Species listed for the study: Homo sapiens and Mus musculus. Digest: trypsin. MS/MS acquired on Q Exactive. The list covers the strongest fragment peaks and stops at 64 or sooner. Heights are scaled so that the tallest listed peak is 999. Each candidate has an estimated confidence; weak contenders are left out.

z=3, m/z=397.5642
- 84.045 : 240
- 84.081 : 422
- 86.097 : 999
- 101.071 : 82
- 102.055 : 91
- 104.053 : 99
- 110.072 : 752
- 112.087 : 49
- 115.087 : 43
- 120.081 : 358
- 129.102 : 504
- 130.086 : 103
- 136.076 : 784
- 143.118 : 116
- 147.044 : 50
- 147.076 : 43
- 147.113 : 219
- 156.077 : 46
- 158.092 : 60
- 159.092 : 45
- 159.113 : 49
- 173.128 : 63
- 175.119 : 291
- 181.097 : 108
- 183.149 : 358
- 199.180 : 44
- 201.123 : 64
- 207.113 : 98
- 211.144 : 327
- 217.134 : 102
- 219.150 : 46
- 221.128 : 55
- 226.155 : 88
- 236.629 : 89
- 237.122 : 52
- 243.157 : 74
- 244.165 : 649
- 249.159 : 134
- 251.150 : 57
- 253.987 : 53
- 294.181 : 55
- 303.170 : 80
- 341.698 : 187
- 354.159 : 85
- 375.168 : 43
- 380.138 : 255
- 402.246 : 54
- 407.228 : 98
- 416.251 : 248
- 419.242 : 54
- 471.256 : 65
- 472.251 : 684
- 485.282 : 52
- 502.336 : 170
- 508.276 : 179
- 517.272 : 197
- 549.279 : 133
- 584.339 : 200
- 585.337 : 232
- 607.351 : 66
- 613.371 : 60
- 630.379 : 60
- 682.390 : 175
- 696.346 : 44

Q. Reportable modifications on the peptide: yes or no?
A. The answer is no.

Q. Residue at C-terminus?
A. K, lysine.

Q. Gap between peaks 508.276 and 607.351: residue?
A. Observed difference: 99.075. Matching residue: valine (V). Residue mass: 99.068.

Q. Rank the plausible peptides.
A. SSKIPAVTYPK
Reliability: confident, 99%
Also possible: none

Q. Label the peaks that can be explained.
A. 147.11 -> y1; 244.17 -> y2; 407.23 -> y3; 508.28 -> y4; 607.35 -> y5; 303.17 -> b3; 416.25 -> b4; 584.34 -> b6; 129.10 -> y1-H2O; 130.09 -> y1-NH3; 226.16 -> y2-H2O; 147.08 -> a2; 84.08 -> Imm-K-NH3; 86.10 -> Imm-L/I; 136.08 -> Imm-Y

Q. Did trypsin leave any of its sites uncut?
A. After K3; 1 in total.

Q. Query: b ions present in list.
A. b3, b4 and b6.

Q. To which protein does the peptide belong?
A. tRNA methyltransferase 10 homolog C (TRMT10C, Q7L0Y3, Homo sapiens), residues 41 to 51.